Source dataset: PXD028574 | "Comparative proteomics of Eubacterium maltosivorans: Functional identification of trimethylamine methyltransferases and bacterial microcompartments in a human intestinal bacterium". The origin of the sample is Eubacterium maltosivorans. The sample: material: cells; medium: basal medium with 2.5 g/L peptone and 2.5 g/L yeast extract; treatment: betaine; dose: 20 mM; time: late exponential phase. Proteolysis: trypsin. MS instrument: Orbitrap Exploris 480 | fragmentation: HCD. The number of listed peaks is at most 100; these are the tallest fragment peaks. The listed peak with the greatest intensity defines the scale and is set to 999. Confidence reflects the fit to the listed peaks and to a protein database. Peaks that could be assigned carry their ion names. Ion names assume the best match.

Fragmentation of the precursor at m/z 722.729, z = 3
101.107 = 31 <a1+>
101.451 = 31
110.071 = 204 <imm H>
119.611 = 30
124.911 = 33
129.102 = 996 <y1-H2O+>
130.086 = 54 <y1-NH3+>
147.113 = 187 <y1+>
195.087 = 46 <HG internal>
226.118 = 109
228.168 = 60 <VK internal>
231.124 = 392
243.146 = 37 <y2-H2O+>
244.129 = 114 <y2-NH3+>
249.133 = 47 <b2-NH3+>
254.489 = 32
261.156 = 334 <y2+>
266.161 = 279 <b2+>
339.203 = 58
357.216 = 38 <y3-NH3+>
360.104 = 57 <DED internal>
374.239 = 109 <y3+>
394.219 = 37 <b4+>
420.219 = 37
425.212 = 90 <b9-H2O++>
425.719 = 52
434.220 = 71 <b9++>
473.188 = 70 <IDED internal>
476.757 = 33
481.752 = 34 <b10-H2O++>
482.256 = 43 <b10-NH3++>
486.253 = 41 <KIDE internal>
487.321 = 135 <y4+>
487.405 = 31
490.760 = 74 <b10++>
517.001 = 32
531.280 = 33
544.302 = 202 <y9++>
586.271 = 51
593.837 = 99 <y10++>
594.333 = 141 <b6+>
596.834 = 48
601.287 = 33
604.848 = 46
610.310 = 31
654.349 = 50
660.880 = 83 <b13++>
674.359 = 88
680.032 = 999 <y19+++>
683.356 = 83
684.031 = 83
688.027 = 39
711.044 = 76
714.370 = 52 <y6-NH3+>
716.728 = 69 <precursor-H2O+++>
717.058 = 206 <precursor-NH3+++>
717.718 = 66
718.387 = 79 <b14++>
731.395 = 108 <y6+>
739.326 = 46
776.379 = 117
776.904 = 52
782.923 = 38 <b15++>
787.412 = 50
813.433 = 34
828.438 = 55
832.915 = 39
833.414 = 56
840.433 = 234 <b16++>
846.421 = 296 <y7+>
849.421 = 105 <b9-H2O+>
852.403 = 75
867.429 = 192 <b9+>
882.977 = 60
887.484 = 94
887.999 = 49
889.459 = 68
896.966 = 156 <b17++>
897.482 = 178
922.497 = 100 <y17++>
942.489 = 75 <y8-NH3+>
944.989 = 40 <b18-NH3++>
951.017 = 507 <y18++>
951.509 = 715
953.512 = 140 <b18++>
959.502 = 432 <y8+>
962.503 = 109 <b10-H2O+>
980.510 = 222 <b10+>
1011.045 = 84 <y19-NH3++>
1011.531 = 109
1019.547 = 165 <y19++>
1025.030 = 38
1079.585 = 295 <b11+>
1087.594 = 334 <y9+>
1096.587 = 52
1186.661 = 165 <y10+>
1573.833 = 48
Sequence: KHGATVEGSIVKIDEDLLNK [99%]
Chemical formula: C94H160N26O32; Calculated monoisotopic mass: 2165.1692 Da; Intensity explained: 72%; Bonds covered: 16 of 19; From protein: Trimethylamine methyltransferase (CPZ25_013865, A0A4P9C9U6); Protein's organism: Eubacterium maltosivorans; Measured neutral mass: 2165.165 Da; Order taken from the database: T5-V6, E7-S9